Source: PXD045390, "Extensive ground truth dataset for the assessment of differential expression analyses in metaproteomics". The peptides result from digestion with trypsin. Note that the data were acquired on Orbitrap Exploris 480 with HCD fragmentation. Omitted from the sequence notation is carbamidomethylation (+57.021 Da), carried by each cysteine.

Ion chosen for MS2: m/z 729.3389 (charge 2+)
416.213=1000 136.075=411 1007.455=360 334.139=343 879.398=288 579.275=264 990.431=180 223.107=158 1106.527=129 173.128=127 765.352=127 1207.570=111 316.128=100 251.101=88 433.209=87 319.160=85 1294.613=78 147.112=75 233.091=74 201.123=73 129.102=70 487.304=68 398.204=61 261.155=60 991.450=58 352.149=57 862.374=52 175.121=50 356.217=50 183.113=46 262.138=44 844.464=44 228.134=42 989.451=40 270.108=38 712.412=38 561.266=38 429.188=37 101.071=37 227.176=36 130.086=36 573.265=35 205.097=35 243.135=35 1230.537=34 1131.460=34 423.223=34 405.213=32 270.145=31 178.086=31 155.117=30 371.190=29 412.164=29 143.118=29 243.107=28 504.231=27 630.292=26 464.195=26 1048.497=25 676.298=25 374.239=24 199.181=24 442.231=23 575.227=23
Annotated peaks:
147.112,y1 +K
262.138,y2 +D
319.160,y3 +G
416.213,y4 +P
765.352,y6 +WY
1007.455,y8 +QN
504.231,y8++
1106.527,y9 +V
1207.570,y10 +T
1294.613,y11 +S
251.101,b2 +YS
352.149,b3 +T
579.275,b5 +VQ
879.398,b7 +NW
129.102,y1-H2O
130.086,y1-NH3
398.204,y4-H2O
989.451,y8-H2O
990.431,y8-NH3
233.091,b2-H2O
334.139,b3-H2O
433.209,b4-H2O
561.266,b5-H2O
676.298,b6-NH3
862.374,b7-NH3
223.107,a2
173.128,internal-TV-CO
183.113,internal-TV-H2O
201.123,internal-TV
228.134,internal-VQ
243.107,internal-QN
270.108,internal-PGD
429.188,internal-QNW
101.071,imm(Q)
136.075,imm(Y)
First choice: YSTVQNWYPGDK
Confidence: very high
Modifications: none | Elemental formula: C67H92N16O21 | Error: +0.7 ppm | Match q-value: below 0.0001 | Observed mass: 1456.663 Da | Residues the ladder does not order: none